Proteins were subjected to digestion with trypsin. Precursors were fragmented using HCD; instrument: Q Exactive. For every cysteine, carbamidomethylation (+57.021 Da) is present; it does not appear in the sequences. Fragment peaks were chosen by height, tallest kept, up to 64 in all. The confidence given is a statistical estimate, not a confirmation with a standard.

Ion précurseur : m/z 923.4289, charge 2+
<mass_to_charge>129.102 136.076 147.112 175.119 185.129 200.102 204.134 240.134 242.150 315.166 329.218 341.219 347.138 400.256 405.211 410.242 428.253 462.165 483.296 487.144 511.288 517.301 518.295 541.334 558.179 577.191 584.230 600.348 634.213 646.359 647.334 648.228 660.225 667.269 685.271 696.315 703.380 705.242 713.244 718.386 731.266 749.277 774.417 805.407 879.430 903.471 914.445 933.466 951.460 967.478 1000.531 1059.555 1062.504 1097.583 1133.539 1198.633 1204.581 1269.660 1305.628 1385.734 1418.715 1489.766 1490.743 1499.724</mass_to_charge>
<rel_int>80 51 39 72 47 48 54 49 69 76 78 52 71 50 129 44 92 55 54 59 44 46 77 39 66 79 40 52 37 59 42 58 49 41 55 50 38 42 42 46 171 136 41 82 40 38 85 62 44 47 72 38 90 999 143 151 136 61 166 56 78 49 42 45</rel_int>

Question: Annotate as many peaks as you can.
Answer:
* 1097.583 = y11
* 731.266 = b8-H2O
* 1198.633 = y12
* 749.277 = b8
* 129.102 = y1-H2O
* 577.191 = b6
* 1000.531 = y10
* 347.138 = b4
* 1269.660 = y13
* 648.228 = b7
* 462.165 = b5
* 200.102 = b3
* 185.129 = int(AI)
* 517.301 = y5
* 1499.724 = y15
* 584.230 = b7-CH4SO
* 147.112 = y1
* 903.471 = y9

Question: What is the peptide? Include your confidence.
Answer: {"AGAM(ox)DDATPPSDAIDAALK": "99%"}

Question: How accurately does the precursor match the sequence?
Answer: The calculated value is m/z 923.4304, and the resulting error is -1.6 ppm.